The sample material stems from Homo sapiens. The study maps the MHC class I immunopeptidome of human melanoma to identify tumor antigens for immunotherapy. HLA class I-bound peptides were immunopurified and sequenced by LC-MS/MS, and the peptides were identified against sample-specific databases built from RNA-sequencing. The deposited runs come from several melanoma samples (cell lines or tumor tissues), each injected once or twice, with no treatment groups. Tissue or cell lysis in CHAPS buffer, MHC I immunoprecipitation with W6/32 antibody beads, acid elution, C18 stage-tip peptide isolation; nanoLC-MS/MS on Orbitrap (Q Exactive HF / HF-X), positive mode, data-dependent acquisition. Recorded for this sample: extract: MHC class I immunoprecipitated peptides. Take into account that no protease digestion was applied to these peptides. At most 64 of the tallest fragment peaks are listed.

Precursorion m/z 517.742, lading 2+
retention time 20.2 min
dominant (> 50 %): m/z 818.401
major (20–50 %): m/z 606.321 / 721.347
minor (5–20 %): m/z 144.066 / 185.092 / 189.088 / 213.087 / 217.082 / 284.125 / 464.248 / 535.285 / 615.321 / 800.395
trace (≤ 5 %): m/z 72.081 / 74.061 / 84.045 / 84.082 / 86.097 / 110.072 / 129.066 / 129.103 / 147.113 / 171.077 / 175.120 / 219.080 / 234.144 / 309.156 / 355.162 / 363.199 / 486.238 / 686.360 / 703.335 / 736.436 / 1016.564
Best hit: DTPDAATTSR (prob. 99%)
Formula: C40H67N13O19; Theoretical neutral mass: 1033.4676 Da; Share of listed intensity explained: 85%; Protein: Protein YIPF2 (YIPF2, Q9BWQ6); Protein positions: 21-30; Protein's organism: Homo sapiens; Residues whose order the peaks leave open: D1-T2, T8-S9
Interpreted peaks: [(74.06, "imm. T"), (175.12, "y1"), (185.09, "int. PD-28"), (189.09, "a2"), (213.09, "int. PD"), (217.08, "b2"), (284.13, "int. PDA"), (355.16, "int. PDAA"), (363.20, "y3"), (464.25, "y4"), (535.29, "y5"), (606.32, "y6"), (703.34, "y7-18"), (721.35, "y7"), (800.40, "y8-18"), (818.40, "y8")]